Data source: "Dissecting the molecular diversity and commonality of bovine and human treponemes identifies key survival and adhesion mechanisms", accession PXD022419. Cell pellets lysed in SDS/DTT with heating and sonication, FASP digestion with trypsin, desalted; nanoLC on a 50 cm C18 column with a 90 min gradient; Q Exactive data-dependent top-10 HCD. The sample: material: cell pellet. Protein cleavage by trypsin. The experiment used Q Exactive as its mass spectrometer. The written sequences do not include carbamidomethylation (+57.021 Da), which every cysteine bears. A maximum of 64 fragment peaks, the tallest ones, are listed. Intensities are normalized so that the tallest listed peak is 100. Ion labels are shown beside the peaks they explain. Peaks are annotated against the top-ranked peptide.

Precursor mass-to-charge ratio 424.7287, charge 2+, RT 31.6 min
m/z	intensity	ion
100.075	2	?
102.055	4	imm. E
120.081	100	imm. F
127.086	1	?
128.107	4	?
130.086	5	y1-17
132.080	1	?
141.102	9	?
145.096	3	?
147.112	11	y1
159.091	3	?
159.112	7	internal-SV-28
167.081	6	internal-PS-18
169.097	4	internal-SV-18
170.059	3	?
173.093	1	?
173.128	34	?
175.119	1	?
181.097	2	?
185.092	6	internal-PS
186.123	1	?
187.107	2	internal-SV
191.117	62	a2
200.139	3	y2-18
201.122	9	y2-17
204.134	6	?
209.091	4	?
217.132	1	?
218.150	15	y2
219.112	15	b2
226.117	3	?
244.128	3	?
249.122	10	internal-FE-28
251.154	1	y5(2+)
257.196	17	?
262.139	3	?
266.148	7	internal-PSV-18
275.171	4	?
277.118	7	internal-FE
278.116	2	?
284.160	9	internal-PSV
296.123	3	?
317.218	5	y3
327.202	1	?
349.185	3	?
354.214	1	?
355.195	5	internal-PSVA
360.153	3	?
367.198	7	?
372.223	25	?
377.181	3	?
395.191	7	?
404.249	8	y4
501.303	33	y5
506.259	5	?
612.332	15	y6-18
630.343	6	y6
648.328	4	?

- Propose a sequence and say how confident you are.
  AFEPSVAK
Probability: 0.99
Could also be: none found

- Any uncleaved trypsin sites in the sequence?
  It has none.